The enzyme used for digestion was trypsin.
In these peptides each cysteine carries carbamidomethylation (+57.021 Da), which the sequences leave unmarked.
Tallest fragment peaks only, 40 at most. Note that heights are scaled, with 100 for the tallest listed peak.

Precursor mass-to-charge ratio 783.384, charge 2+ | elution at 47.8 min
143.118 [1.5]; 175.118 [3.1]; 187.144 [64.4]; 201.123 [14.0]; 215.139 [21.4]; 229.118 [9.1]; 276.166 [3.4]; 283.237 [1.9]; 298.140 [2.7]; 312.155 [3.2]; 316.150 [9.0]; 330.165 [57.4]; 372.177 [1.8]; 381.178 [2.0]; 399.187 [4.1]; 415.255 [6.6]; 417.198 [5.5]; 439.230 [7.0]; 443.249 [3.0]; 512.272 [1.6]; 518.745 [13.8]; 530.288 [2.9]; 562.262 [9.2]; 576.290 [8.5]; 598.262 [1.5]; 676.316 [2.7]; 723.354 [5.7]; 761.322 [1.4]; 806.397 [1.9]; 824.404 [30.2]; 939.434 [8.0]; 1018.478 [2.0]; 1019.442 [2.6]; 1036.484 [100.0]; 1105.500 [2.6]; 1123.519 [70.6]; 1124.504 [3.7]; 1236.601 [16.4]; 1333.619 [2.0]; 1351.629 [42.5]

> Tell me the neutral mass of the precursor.
1564.753 Da, the result of (m/z minus 1.00728) times 2.

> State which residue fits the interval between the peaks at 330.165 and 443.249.
A difference of 113.084 is observed; it matches leucine or isoleucine (L/I), residue mass 113.084.

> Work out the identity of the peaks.
175.118 y1+
276.166 y2+
439.230 y3+
576.290 y4+
723.354 y5+
824.404 y6+
939.434 y7+
1036.484 y8+
518.745 y8++
1123.519 y9+
562.262 y9++
1236.601 y10+
1351.629 y11+
676.316 y11++
215.139 b2+
330.165 b3+
443.249 b4+
806.397 y6-H2O+
1018.478 y8-H2O+
1105.500 y9-H2O+
1333.619 y11-H2O+
312.155 b3-H2O+
512.272 b5-H2O+
187.144 a2+
415.255 a4+
201.123 int(IS)
229.118 int(ID)
298.140 int(DIS-H2O)
316.150 int(DIS)
598.262 int(PDTFH)
761.322 int(PDTFHY)

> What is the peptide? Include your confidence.
1. TIDISPDTFHYTR, 99%

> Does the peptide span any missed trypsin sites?
No, none.

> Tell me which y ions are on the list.
y1, y2, y3, y4, y5, y6, y7, y8, y9, y10 and y11.

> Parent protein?
Aldehyde dehydrogenase (SMACR_08869, A0A8S8ZEQ2), residues 141 to 153.